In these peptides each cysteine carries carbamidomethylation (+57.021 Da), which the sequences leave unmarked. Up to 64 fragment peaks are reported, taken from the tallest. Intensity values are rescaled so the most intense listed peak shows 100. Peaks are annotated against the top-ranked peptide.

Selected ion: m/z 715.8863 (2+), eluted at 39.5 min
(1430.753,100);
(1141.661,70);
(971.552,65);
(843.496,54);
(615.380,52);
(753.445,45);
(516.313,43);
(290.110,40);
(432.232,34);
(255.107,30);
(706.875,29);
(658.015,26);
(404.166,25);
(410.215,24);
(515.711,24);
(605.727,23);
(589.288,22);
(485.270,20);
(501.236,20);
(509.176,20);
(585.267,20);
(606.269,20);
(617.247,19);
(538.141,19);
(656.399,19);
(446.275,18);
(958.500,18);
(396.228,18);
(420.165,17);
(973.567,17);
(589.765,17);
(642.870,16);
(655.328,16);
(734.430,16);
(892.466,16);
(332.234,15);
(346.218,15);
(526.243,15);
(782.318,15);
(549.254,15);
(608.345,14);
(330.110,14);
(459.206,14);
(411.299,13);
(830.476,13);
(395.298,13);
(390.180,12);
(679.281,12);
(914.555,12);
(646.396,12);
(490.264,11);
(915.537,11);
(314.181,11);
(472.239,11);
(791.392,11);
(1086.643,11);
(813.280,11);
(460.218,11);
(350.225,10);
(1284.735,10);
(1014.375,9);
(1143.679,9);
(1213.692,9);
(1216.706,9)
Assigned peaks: 516.313 (y4), 615.380 (y5 +V), 843.496 (y7 +EV), 971.552 (y9 +GA), 1141.661 (y11 +GL), 460.218 (b5), 706.875 (precursor-H2O²⁺), 411.299 (internal VVVL)
Top candidate: M(+15.99)AAGLGAEVVVLER
Confidence: 0.90
Other candidates: n/a
Modifications: oxidation on M1
Precursor mass error: -1.3 ppm
Matched intensity: 24%
Bonds covered: 5 of 13
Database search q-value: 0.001
Species: Caulobacter vibrioides
Order not shown by the fragments: M1-A3, G4-L5, G6-A7, E8-V9, V11-R14

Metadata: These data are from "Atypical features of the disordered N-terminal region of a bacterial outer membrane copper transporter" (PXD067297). The sample analysed here came from Caulobacter vibrioides NA1000. Conditions of this sample: strain: NA1000; medium: PYE. Protease: trypsin. The instrument was timsTOF Pro.